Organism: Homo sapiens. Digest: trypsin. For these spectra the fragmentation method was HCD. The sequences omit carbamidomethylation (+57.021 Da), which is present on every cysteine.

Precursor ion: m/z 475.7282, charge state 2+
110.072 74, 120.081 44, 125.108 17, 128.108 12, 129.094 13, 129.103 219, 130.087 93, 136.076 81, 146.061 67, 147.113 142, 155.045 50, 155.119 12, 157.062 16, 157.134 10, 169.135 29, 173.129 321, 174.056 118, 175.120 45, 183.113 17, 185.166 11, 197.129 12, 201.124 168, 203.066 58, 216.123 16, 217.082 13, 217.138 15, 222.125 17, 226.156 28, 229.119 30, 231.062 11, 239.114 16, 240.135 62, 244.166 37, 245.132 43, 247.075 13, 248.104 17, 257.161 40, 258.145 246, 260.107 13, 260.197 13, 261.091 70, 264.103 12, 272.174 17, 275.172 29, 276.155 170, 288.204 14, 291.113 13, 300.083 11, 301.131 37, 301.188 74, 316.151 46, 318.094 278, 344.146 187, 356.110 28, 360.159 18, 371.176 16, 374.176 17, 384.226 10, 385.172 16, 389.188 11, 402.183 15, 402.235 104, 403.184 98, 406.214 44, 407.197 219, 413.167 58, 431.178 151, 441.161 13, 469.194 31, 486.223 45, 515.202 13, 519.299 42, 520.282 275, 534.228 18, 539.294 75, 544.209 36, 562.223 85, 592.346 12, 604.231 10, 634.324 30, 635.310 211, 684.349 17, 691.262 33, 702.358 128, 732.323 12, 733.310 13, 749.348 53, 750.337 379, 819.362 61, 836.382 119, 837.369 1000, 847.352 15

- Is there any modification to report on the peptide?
  Affirmative: deamidation on Q7.

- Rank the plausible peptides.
  ISDDLMQ(deam)K - confident

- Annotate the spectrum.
  y_1 = 147.113, y_2 = 276.155, y_3 = 407.197, y_4 = 520.282, y_5 = 635.310, y_6 = 750.337, y_7 = 837.369, b_2 = 201.124, b_3 = 316.151, b_4 = 431.178, y_1-H2O = 129.103, y_1-NH3 = 130.087, y_2-H2O = 258.145, y_3-H2O = 389.188, y_6-H2O = 732.323, y_6-NH3 = 733.310, y_7-H2O = 819.362, b_2-H2O = 183.113, b_4-H2O = 413.167, a_2 = 173.129, a_4 = 403.184, int(SD) = 203.066, int(LM-CO) = 217.138, int(DL) = 229.119, int(DD) = 231.062, int(LM) = 245.132, int(MQ(deam)) = 261.091, int(SDD-H2O) = 300.083, int(SDD) = 318.094, int(DDL) = 344.146, int(DLM) = 360.159, int(LMQ(deam)) = 374.176

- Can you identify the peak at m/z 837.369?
  m/z 837.369 is y_7: the last 7 residues (SDDLMQK), charge 1+.

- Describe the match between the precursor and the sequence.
  With a calculated m/z of 475.7286, the error comes to -0.8 ppm.

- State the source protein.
  26S proteasome non-ATPase regulatory subunit 3 (PSMD3, O43242), residues 187 to 194.